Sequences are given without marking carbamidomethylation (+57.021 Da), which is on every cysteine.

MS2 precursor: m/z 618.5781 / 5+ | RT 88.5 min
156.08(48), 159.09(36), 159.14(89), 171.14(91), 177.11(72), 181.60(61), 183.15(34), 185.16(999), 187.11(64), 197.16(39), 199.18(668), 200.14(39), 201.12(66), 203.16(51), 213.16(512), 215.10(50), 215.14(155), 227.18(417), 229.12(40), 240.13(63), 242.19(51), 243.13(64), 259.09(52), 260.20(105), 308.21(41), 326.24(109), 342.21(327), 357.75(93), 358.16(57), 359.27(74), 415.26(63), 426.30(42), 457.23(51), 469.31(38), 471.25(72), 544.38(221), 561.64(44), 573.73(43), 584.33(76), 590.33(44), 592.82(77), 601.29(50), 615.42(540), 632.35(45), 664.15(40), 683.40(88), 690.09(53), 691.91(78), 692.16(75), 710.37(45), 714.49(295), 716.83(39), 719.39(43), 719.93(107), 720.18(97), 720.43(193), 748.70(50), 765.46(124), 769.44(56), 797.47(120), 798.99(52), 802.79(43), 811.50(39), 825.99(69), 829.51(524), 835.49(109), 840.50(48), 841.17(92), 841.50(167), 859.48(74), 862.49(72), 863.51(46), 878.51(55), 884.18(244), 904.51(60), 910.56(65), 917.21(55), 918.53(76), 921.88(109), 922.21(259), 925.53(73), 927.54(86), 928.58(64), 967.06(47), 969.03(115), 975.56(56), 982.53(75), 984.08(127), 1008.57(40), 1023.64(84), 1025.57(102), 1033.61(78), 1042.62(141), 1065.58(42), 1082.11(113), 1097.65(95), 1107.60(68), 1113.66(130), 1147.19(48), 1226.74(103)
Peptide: VLLLEEVVKVIQEEKLLANVDVAGKVLK
Match probability: 99%
Modified residues: none
Precursor mass error: +0.6 ppm
Bond coverage: 21 of 27
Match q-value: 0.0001
Protein: (S)-3-amino-2-methylpropionate transaminase (Gabat, Q8MYV0)
Protein positions: 376-403
Protein's organism: Drosophila melanogaster
Measured neutral mass: 3087.854 Da
Residues whose order the peaks leave open: V1-L2, E6-V7, E14-L16, G24-K25, L27-K28
Peak assignments:
185.16 → a2
187.11 → internal-VD-CO
199.18 → internal-LL-CO
201.12 → internal-EV-CO
213.16 → b2
215.10 → internal-VD
215.14 → internal-LE-CO
227.18 → internal-LL
229.12 → internal-EV
242.19 → y2-H2O
243.13 → internal-LE
259.09 → internal-EE
260.20 → y2
308.21 → y6++
326.24 → b3
357.75 → y7++
358.16 → internal-EEV
359.27 → y3
415.26 → y8++
469.31 → internal-KVIQ
471.25 → internal-LEEV
544.38 → y5
615.42 → y6
714.49 → y7
798.99 → y15++
811.50 → y8-H2O
829.51 → y8
841.17 → y23+++
841.50 → y23+++ 13C
863.51 → y16++
884.18 → y24+++
918.53 → y17-H2O++
921.88 → y25+++
922.21 → y25+++ 13C
927.54 → y17++
928.58 → y9
975.56 → y18-NH3++
984.08 → y18++
1023.64 → b9
1033.61 → y19++
1042.62 → y10
1097.65 → y20++
1113.66 → y11
1147.19 → y21++
1226.74 → y12

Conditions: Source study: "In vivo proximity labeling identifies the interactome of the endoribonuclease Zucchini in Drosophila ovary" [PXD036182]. The sample comes from Drosophila melanogaster. Recorded for this sample: material: ovary; genotype: transgenic Zucchini-TurboID; treatment: bait: Zucchini-TurboID; extract: streptavidin-enriched biotinylated peptides. Digestion: trypsin. MS instrument: Orbitrap Eclipse | fragmentation: HCD.